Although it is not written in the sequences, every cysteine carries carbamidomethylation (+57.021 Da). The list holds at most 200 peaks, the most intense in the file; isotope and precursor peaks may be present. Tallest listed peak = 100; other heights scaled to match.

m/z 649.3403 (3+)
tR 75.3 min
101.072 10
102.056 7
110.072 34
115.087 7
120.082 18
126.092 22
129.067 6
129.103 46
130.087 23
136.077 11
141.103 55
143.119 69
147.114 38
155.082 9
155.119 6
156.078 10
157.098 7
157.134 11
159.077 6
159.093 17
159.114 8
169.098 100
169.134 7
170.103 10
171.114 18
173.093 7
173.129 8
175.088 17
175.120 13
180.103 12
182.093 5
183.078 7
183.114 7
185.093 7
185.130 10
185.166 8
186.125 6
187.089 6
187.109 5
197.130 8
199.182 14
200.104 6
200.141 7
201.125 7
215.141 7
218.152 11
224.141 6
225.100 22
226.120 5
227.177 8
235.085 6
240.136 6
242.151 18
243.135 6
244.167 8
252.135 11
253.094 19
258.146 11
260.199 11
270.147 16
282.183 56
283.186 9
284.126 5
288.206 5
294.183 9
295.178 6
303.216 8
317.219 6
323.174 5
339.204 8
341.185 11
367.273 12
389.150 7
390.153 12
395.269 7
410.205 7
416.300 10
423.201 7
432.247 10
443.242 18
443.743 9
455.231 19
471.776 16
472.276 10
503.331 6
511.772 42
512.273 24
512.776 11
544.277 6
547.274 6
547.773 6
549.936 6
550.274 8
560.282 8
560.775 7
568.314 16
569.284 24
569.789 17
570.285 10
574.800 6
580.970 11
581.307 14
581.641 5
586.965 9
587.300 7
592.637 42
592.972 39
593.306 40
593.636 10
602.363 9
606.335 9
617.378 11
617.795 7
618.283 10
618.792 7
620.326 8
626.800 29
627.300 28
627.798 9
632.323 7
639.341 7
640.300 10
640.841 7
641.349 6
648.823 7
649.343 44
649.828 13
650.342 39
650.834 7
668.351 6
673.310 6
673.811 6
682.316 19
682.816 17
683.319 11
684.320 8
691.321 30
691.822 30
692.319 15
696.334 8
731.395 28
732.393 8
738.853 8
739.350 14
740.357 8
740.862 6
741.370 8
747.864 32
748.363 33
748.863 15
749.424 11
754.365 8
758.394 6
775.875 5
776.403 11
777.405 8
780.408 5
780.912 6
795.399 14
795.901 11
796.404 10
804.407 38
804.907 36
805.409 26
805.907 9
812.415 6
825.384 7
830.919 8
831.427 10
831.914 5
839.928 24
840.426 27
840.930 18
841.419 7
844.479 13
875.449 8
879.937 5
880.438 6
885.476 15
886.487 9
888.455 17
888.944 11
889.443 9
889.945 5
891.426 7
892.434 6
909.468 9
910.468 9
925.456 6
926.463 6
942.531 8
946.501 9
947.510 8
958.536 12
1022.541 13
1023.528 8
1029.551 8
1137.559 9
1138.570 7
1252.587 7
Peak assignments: y1 (147.114), y2 (303.216), y3 (416.300), y4 (503.331), y5 (617.378), y7 (885.476), y7++ (443.242), y8 (1022.541), y8++ (511.772), y9 (1137.559), y9++ (569.284), y10 (1252.587), y10++ (626.800), y11++ (691.321), y12++ (747.864), y13++ (804.407), y14++ (839.928), y15++ (888.455), y15+++ (592.637), b2 (171.114), b4 (339.204), y1-H2O (129.103), y1-NH3 (130.087), y3-NH3++ (200.141), y6-NH3 (731.395), y9-H2O++ (560.282), y9-NH3++ (560.775), y10-H2O++ (617.795), y10-NH3++ (618.283), y11-H2O++ (682.316), y12-H2O++ (738.853), y12-NH3++ (739.350), y13-H2O++ (795.399), y14-H2O++ (830.919), y15-NH3++ (879.937), a2 (143.119), parent+++ (649.343), int. IPA (282.183), int. DHH (390.153), int. IPAL (395.269), int. PALIEN(deam) (639.341), imm E (102.056), imm H (110.072), int. IPA isotope (283.186), y7++ isotope (443.743), y8++ isotope (512.273), y8++ 2nd isotope (512.776), y9++ isotope (569.789), y15+++ isotope (592.972), y15+++ 2nd isotope (593.306), y15+++ 3rd isotope (593.636), y10++ isotope (627.300), y10++ 2nd isotope (627.798), y11-H2O++ isotope (682.816), y11-H2O++ 2nd isotope (683.319), y11++ isotope (691.822), y11++ 2nd isotope (692.319), y6-NH3 isotope (732.393), y12++ isotope (748.363), y12++ 2nd isotope (748.863), y13-H2O++ isotope (795.901), y13-H2O++ 2nd isotope (796.404), y13++ isotope (804.907), y13++ 2nd isotope (805.409), y13++ 3rd isotope (805.907), y14-H2O++ isotope (831.427), y14++ isotope (840.426), y14++ 2nd isotope (840.930), y15-NH3++ isotope (880.438), y7 isotope (886.487), y9 isotope (1138.570)
Interpretation: GIPALIEN(deam)DHHMNSIRK (high)
Mods: deamidation on N8; Mass error: +7.7 ppm; Explained intensity: 51%; Measured neutral mass: 1944.999 Da

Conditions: This one is from Homo sapiens. Sample details: method: Q Exactive, LC-MS/MS. Digestion enzyme: trypsin. Fragmentation used: HCD.